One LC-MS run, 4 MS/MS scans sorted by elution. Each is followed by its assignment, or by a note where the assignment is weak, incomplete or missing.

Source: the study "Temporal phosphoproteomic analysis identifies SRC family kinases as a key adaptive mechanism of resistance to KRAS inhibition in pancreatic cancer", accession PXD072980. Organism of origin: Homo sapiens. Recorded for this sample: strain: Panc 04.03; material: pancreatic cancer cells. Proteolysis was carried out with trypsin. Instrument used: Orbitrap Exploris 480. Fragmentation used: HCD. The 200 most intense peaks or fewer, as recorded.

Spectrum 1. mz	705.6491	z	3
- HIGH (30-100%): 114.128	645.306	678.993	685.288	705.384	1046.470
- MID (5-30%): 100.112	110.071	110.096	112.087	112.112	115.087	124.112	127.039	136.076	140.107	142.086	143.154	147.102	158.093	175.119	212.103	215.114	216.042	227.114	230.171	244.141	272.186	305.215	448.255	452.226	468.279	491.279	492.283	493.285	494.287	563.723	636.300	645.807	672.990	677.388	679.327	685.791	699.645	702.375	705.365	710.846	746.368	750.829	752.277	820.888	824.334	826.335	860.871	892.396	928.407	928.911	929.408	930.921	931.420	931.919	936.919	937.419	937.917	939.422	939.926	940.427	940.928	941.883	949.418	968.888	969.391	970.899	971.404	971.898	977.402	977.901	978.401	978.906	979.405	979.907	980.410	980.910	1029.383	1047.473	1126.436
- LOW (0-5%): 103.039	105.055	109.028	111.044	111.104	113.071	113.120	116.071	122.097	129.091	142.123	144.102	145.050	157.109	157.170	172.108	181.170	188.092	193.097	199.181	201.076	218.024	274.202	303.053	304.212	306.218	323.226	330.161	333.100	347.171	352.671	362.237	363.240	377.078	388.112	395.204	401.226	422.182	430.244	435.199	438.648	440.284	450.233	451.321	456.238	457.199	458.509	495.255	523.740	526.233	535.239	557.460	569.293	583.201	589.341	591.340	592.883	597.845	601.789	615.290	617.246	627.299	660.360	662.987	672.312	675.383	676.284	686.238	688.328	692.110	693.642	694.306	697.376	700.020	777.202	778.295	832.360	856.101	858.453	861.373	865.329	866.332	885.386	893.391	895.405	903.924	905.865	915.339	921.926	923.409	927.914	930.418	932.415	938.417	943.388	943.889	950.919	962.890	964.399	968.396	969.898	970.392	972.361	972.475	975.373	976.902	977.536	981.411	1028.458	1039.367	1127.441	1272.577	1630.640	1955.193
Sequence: [TMTpro]-YY[Phospho]DSRPGGYGYGYGR
ID confidence: 0.70
Next best: [TMTpro]-YYDSRPGGYGY[Phospho]GYGR, 0.20; [TMTpro]-YYDSRPGGY[Phospho]GYGYGR, 0.05
Positional isomers that this scan does not fully resolve.
Peak assignments (top candidate):
mz,ion
112.087,imm(R-NH3)
136.076,imm(Y)
157.109,y1-H2O
158.093,y1-NH3
175.119,y1
212.103,int. PGG
215.114,y2-NH3
216.042,imm(Y(ph))
305.215,tag ion
306.218,tag ion isotope
395.204,y3
435.199,y4-NH3
440.284,a1
452.226,y4
468.279,b1
523.740,y10++
526.233,b5-H2O++
535.239,b5++
601.789,y11++
615.290,y5
636.300,y12-H2O++
645.306,y12++
645.807,y12++ isotope
672.312,y6
672.990,precursor-H3PO4+++
694.306,y13-NH3++
699.645,precursor-H2O+++
750.829,b10++
824.334,y14++
826.335,b3
832.360,b11++
860.871,b12++
861.373,b12++ isotope
892.396,y8
893.391,y8 isotope
949.418,y9
1046.470,y10
1047.473,y10 isotope
1272.577,y12-NH3
1630.640,y14-NH3

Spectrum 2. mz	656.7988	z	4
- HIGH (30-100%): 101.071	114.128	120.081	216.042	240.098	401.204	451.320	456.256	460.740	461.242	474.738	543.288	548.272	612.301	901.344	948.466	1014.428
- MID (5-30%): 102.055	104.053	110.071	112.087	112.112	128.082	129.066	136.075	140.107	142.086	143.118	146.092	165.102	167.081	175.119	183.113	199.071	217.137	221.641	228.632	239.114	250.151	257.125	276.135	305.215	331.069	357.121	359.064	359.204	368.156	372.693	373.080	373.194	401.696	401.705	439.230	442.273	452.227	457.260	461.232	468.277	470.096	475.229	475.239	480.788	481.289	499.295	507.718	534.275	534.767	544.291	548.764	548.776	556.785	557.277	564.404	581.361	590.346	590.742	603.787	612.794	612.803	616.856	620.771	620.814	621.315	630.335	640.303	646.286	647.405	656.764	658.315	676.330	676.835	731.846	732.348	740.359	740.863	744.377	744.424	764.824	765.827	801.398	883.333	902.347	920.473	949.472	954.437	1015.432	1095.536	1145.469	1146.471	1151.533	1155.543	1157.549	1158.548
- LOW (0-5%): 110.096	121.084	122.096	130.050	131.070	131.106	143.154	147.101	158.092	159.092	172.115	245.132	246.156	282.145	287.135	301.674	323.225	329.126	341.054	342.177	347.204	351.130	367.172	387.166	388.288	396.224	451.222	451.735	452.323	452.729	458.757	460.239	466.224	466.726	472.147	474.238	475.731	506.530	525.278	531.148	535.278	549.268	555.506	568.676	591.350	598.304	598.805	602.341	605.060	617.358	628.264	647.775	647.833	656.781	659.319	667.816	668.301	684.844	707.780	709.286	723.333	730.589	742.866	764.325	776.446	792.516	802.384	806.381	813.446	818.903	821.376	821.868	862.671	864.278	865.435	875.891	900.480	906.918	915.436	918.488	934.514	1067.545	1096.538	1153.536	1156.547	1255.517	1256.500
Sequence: [TMTpro]-HGMNGFFQQQMIY[Phospho]DSPPSR
ID confidence: 0.99
PTMs: a TMTpro tag on the N-terminus and phosphorylation on Y13; Chemical formula: C106[13C]7H168N29[15N]2O35PS2; Monoisotopic mass: 2623.1674 Da; Precursor mass error: -0.5 ppm; Explained intensity: 57%; Backbone bonds with an ion: 16 of 18; Order taken from the database: Y13-D14, P17-S18
Peak assignments:
mz,ion
101.071,imm(Q)
104.053,imm(M)
110.071,imm(H)
112.087,imm(R-NH3)
120.081,imm(F)
121.084,imm(F) isotope
136.075,imm(Y)
158.092,y1-NH3
175.119,y1
216.042,imm(Y(ph))
217.137,int. MI-CO
221.641,b1++
228.632,y4++
245.132,int. MI
250.151,b2++
257.125,int. QQ
276.135,int. FQ
282.145,int. SPP
305.215,tag ion
329.126,int. IY[Phospho]-CO
331.069,int. Y[Phospho]D-CO
342.177,y3-NH3
357.121,int. IY[Phospho]
359.064,int. Y[Phospho]D
359.204,y3
372.693,b4++
373.194,b4++ isotope
401.204,b5++
401.705,b5++ isotope
439.230,y4-NH3
442.273,b1
456.256,y4
457.260,y4 isotope
466.224,b6-NH3++
466.726,b6-NH3++ isotope
472.147,int. IY[Phospho]D
474.738,b6++
475.239,b6++ isotope
499.295,b2
507.718,y8++
525.278,y5-H2O
543.288,y5
544.291,y5 isotope
548.272,b7++
548.776,b7++ isotope
602.341,a3
603.787,b8-NH3++
612.301,b8++
612.803,b8++ isotope
628.264,y10-H2O++
630.335,b3
640.303,y6-H2O
667.816,b9-NH3++
676.330,b9++
676.835,b9++ isotope
731.846,b10-NH3++
740.359,b10++
740.863,b10++ isotope
744.377,b4
801.398,b5
883.333,y7-H2O
901.344,y7
902.347,y7 isotope
920.473,a6
948.466,b6
949.472,b6 isotope
1014.428,y8
1015.432,y8 isotope
1067.545,a7
1095.536,b7
1096.538,b7 isotope
1145.469,y9
1146.471,y9 isotope
1255.517,y10-H2O
1256.500,y10-NH3

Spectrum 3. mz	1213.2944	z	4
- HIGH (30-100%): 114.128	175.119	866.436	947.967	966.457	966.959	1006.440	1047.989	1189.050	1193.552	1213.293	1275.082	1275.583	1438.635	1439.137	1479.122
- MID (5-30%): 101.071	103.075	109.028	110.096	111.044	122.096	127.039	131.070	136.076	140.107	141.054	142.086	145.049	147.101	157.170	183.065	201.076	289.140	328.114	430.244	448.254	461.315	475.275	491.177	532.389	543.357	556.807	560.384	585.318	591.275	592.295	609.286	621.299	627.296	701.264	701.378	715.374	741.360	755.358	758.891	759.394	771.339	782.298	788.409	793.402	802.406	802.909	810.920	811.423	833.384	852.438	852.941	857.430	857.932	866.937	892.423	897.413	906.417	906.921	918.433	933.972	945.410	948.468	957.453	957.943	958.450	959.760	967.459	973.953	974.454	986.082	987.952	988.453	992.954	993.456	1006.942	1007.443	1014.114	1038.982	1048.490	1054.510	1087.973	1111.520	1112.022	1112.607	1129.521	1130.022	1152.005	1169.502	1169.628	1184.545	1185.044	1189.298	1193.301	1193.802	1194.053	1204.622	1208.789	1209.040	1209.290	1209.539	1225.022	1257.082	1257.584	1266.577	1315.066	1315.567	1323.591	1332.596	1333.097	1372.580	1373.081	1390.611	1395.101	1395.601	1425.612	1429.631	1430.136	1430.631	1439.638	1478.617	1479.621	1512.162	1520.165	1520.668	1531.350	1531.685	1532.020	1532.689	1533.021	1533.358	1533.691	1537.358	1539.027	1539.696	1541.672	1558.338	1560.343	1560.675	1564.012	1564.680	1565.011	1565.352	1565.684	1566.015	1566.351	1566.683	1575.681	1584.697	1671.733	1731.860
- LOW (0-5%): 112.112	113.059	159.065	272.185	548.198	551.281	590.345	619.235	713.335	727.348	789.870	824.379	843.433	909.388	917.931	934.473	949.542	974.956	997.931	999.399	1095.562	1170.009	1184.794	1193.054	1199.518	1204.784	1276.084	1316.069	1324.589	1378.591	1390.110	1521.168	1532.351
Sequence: [TMTpro]-RVPEYYGPYSSQYPDDYQYY[Phospho]PPGVRPESIC[Carbamidomethyl]SMPAYDR
ID confidence: 0.40
Next best: [TMTpro]-RVPEYYGPYSSQYPDDYQY[Phospho]YPPGVRPESIC[Carbamidomethyl]SMPAYDR, 0.25; [TMTpro]-RVPEYYGPYSSQYPDDY[Phospho]QYYPPGVRPESIC[Carbamidomethyl]SMPAYDR, 0.20
Positional isomers that this scan does not fully resolve.
Peak assignments (top candidate):
mz,ion
101.071,imm(Q)
136.076,imm(Y)
175.119,y1
272.185,b2-NH3++
328.114,int. PDD
461.315,b1
475.275,b5++
491.177,int. YPDD
532.389,a2
543.357,b2-NH3
556.807,b6++
560.384,b2
585.318,b7++
619.235,int. PDDYQ
621.299,y5
715.374,b9++
758.891,b10++
759.394,b10++ isotope
782.298,int. PDDYQY
793.402,b11-H2O++
802.406,b11++
802.909,b11++ isotope
857.430,b12-H2O++
857.932,b12-H2O++ isotope
866.436,b12++
866.937,b12++ isotope
917.931,y16++
918.433,y16++ isotope
947.967,b13++
948.468,b13++ isotope
949.542,b5
957.453,y17-H2O++
957.943,y17-NH3++
958.450,y17-NH3++ isotope
966.457,y17++
966.959,y17++ isotope
967.459,y17++ 2nd isotope
986.082,y24+++
999.399,y8
1087.973,y18++
1111.520,b16++
1112.022,b16++ isotope
1112.607,b6
1169.502,y19++
1169.628,b7
1170.009,y19++ isotope
1184.545,b17-NH3++
1185.044,b17-NH3++ isotope
1193.054,b17++
1199.518,y10
1208.789,precursor-H2O++++
1209.040,precursor-NH3++++
1209.290,precursor-NH3++++ isotope
1209.539,precursor-NH3++++ 2nd isotope
1213.293,precursor++++
1225.022,y20-NH3++
1257.082,b18++
1257.584,b18++ isotope
1315.066,y21++
1315.567,y21++ isotope
1316.069,y21++ 2nd isotope
1372.580,y22++
1373.081,y22++ isotope
1425.612,y12
1478.617,y24++
1479.122,y24++ isotope
1479.621,y24++ 2nd isotope
1564.680,y13-NH3
1731.860,b12

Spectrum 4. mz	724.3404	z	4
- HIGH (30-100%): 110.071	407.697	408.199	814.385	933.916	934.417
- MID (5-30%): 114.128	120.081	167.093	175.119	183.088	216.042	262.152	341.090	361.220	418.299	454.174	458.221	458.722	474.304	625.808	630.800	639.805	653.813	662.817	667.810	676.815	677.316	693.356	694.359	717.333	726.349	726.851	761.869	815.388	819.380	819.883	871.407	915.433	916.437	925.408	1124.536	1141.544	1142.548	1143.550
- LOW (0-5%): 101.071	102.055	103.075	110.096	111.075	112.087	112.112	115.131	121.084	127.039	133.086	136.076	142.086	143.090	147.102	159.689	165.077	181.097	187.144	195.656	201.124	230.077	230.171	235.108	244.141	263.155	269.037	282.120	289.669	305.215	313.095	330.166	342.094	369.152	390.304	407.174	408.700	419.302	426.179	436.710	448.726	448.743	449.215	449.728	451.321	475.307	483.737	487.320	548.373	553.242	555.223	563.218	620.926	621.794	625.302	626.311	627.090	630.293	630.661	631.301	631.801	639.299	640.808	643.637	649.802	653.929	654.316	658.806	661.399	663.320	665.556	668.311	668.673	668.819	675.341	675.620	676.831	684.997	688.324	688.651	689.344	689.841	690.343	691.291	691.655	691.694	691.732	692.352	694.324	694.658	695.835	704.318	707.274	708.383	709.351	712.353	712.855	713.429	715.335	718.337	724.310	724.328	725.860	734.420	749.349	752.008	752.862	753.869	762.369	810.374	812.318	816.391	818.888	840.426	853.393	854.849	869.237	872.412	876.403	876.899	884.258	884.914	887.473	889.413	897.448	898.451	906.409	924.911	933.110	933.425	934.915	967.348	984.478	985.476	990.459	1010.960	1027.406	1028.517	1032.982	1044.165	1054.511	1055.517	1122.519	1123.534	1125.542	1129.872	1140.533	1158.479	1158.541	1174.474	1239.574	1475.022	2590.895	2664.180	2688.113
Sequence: [TMTpro]-WC[Carbamidomethyl]YTLNIQDGEATC[Carbamidomethyl]Y[Phospho]SPK[TMTpro]
ID confidence: 0.80
Next best: [TMTpro]-WC[Carbamidomethyl]YTLNIQDGEATC[Carbamidomethyl]YS[Phospho]PK[TMTpro], 0.05
Positional isomers that this scan does not fully resolve.
Peak assignments (top candidate):
mz,ion
101.071,imm(Q)
102.055,imm(E)
136.076,imm(Y)
216.042,imm(Y(ph))
305.215,tag ion
451.321,y1
548.373,y2
814.385,b3
815.388,b3 isotope
816.391,b3 2nd isotope
915.433,b4
916.437,b4 isotope
924.911,y13-H2O++
925.408,y13-NH3++
933.916,y13++
934.417,y13++ isotope
934.915,y13++ 2nd isotope
990.459,y14++
1028.517,b5
1122.519,y16++
1142.548,b6
1143.550,b6 isotope